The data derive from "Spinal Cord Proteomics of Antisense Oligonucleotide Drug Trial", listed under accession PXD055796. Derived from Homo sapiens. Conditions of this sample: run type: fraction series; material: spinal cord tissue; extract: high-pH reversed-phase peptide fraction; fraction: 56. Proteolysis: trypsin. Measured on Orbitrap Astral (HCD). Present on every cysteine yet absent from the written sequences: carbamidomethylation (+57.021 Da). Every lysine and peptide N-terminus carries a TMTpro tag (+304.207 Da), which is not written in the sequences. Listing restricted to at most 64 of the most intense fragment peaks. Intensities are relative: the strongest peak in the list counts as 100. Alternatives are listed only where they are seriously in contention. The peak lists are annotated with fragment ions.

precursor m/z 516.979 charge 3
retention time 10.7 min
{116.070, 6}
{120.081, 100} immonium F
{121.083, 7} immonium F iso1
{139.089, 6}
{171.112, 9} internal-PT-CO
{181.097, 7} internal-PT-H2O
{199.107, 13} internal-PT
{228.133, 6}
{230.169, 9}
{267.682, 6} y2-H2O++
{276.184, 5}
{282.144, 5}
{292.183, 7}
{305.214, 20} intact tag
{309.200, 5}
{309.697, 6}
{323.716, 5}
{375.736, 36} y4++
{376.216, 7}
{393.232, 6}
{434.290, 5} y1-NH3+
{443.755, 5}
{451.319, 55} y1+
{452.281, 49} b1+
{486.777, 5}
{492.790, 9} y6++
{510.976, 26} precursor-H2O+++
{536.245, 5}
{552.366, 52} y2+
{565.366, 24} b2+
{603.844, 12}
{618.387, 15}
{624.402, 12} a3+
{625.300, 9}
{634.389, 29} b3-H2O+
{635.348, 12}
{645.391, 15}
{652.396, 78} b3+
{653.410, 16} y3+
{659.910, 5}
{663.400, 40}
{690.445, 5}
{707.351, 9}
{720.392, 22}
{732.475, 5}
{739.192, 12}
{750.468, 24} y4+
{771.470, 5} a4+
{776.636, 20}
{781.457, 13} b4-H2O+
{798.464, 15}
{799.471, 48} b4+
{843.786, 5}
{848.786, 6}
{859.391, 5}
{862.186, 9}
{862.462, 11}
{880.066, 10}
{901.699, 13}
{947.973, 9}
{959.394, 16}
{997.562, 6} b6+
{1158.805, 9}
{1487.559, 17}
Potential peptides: {"FLSFPTTK": "very strong, 99%"}
Mods: only the fixed ones | Monoisotopic mass: 1547.9209 Da | Share of listed intensity explained: 62% | Backbone bonds with an ion: 7 of 7 | Precursor neutral mass: 1547.915 Da | Specificity: one end was not made by the enzyme | Stretches of unproven order: none